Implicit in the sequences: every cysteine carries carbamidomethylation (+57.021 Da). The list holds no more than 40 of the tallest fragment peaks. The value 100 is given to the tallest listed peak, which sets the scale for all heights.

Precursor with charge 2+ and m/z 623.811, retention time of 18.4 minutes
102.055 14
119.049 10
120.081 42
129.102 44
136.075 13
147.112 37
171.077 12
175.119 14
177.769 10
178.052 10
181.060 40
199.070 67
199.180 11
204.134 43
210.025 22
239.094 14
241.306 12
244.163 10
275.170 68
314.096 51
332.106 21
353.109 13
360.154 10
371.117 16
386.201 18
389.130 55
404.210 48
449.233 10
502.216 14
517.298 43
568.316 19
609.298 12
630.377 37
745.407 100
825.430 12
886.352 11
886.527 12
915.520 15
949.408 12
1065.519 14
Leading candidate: [Formyl]-STDGLDLLEAGK 90%
Theoretical neutral mass: 1245.6089 Da; Share of listed intensity explained: 67%; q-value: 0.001; Order taken from the database: S1-D3
Explained peaks:
immonium E	102.055
y1-H2O	129.102
y1	147.112
b2-H2O	199.070
y2	204.134
y3	275.170
b3-H2O	314.096
b3	332.106
b4-H2O	371.117
y4-H2O	386.201
b4	389.130
y4	404.210
b5	502.216
y5	517.298
y6	630.377
y7	745.407
y9	915.520

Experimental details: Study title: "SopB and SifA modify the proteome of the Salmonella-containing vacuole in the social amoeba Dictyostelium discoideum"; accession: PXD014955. The study's record names Dictyostelium discoideum and Salmonella enterica subsp. enterica serovar Typhimurium str. 14028S. The sample: fraction: gel slice 4. The peptides result from digestion with trypsin. Which instrument and fragmentation? Q Exactive and HCD.